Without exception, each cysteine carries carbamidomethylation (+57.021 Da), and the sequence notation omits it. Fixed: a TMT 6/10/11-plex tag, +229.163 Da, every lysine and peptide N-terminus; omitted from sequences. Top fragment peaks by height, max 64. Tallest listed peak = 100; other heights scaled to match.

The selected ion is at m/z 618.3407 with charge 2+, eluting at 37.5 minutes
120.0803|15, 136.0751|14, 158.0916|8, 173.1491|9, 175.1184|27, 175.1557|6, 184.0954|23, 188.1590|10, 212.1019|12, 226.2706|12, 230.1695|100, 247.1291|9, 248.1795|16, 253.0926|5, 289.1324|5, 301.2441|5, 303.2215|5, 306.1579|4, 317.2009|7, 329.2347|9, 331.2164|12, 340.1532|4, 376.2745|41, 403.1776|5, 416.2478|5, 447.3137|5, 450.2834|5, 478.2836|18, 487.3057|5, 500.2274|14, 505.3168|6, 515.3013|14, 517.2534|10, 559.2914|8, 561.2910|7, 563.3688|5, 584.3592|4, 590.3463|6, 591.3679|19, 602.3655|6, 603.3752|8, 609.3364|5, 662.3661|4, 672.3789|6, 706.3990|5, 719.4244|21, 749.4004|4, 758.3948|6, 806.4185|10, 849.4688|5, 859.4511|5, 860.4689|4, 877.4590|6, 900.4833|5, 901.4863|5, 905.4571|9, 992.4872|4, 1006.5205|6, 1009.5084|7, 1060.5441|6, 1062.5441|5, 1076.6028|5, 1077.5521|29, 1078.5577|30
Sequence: TFIQPNMR (99%)
Mods: only the fixed ones
Chemical formula: C52[13C]4H91N14[15N]O14S
Theoretical neutral mass: 1234.6695 Da
Mass error: -2.2 ppm
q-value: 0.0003
From protein: Amidophosphoribosyltransferase (PPAT, Q06203)
Position in protein: 356-363
Organism: Homo sapiens
Assigned peaks: 175.12 -> y1 | 306.16 -> y2 | 517.25 -> y4 | 758.39 -> y6 | 905.46 -> y7 | 331.22 -> b1 | 478.28 -> b2 | 591.37 -> b3 | 719.42 -> b4 | 158.09 -> y1-NH3 | 289.13 -> y2-NH3 | 403.18 -> y3-NH3 | 500.23 -> y4-NH3 | 303.22 -> a1 | 563.37 -> a3 | 609.34 -> p-H2O++ | 120.08 -> immonium F | 230.17 -> cleaved tag

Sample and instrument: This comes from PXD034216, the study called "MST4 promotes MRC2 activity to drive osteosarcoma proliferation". The sample under study is from Homo sapiens. The sample: strain: SaOS-2; material: osteosarcoma cells; tmt mix: MST4 overexpression and empty vector control, three replicates each. The digest was prepared with trypsin. MS2 spectra: HCD, acquired on Orbitrap Fusion.